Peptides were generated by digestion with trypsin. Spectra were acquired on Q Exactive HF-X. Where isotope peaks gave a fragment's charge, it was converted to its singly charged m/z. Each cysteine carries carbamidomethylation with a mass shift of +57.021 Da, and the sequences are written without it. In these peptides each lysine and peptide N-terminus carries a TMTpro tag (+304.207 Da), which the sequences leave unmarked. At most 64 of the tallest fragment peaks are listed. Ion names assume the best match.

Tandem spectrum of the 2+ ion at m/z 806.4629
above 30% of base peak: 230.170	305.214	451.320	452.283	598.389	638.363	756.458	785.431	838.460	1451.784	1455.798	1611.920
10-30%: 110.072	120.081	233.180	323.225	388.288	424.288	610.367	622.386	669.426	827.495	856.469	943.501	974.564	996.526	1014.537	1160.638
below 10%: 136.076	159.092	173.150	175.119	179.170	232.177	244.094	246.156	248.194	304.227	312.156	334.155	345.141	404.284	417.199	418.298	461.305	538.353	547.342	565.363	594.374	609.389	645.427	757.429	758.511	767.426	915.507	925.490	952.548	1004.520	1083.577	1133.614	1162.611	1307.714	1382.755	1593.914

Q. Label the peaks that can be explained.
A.
120.08 imm(F)
159.09 imm(W)
305.21 whole tag
334.16 WF internal
424.29 a1
451.32 y1
452.28 b1
598.39 y2
610.37 a2
638.36 b2
669.43 y3
756.46 y4
757.43 a3
767.43 b3-H2O
785.43 b3
827.50 y5
838.46 b4-H2O
856.47 b4
915.51 a5
925.49 b5-H2O
943.50 b5
974.56 y6
996.53 b6-H2O
1014.54 b6
1160.64 y7
1611.92 parent

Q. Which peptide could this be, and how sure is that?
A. FWFASAFK
Confidence in the match: 0.99

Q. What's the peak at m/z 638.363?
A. The peak at m/z 638.363 comes from b2, that is, the first 2 residues (FW), charge 1+.